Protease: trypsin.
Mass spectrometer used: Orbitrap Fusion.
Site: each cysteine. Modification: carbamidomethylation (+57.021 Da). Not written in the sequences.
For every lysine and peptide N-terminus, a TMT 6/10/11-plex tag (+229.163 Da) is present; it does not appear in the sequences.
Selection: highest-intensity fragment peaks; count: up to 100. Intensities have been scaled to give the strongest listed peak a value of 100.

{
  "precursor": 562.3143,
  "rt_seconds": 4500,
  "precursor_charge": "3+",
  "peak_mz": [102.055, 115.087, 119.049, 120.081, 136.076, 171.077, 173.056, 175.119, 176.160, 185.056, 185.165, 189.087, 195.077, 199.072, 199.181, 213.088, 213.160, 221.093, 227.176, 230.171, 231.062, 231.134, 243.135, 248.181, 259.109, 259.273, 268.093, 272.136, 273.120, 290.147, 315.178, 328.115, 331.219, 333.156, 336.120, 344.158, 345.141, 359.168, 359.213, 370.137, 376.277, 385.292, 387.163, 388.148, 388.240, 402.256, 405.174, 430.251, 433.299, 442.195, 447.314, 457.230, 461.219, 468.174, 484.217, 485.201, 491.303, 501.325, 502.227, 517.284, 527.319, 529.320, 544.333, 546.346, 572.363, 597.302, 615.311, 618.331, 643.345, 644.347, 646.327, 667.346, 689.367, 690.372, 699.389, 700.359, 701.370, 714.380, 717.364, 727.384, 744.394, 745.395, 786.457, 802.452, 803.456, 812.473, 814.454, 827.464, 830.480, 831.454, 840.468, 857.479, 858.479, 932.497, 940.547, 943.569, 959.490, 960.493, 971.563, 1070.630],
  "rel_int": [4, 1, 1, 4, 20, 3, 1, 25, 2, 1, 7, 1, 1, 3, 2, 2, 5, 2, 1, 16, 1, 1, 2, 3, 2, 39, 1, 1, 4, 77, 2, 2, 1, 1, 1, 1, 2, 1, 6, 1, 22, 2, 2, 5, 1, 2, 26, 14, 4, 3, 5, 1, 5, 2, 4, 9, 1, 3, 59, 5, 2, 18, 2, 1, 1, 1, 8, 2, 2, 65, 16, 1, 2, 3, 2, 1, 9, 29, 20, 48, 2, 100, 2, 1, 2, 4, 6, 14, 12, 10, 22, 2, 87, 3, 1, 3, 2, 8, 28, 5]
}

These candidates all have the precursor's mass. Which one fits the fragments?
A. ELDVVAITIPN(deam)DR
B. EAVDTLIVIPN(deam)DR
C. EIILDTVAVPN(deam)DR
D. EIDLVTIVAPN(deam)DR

EAVDTLIVIPN(deam)DR, choice B. For the b and y ions, the match counts are 7 for A, 16 for B, 5 for C and 5 for D.

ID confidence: 99%
Fragment annotation:
175.119: y(1)
290.147: y(2)
405.174: y(3)
502.227: y(4)
615.311: y(5)
714.380: y(6)
827.464: y(7)
940.547: y(8)
359.213: b(1)
430.251: b(2)
529.320: b(3)
644.347: b(4)
745.395: b(5)
858.479: b(6)
971.563: b(7)
1070.630: b(8)
272.136: y(2)-H2O
273.120: y(2)-NH3
387.163: y(3)-H2O
388.148: y(3)-NH3
484.217: y(4)-H2O
485.201: y(4)-NH3
597.302: y(5)-H2O
727.384: b(5)-H2O
840.468: b(6)-H2O
331.219: a(1)
402.256: a(2)
501.325: a(3)
830.480: a(6)
943.569: a(7)
185.165: IV-CO internal
199.181: LI-CO internal
213.088: PN(deam) internal
213.160: IV internal
227.176: LI internal
231.062: N(deam)D internal
328.115: PN(deam)D internal
102.055: E immonium
230.171: cleaved tag